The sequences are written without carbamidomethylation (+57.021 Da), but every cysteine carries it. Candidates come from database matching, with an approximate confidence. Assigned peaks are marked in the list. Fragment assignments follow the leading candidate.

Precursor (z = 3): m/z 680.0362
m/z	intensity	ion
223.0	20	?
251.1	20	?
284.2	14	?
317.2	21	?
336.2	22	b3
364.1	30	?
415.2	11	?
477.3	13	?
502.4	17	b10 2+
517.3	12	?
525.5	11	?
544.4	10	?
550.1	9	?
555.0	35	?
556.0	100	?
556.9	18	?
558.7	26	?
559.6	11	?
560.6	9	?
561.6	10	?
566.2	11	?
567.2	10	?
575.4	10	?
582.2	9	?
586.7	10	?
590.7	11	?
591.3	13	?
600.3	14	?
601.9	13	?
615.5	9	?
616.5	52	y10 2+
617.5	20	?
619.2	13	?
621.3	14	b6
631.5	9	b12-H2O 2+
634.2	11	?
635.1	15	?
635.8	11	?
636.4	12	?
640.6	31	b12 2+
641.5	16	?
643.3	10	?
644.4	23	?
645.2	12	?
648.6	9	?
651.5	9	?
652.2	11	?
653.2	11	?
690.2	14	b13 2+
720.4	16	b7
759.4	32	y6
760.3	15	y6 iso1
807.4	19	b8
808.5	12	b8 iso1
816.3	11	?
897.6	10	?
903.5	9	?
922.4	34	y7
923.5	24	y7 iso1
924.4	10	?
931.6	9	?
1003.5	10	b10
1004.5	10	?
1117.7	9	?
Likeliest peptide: HVVLDGVSPVLYVPWMAR
Est. probability: 0.80
Alternatives: HVVLDGVSPVIYVPWMAR (prob. 0.05)
Measured neutral mass: 2037.087 Da

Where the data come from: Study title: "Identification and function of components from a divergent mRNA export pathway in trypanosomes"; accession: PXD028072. Organism of origin: Trypanosoma cruzi Dm28c. Conditions of this sample: strain: Dm28c; genotype: wild type. The enzyme used for digestion was trypsin. Recorded on LTQ Orbitrap XL ETD. Fragments were measured at unit resolution, so match them within 0.5 m/z.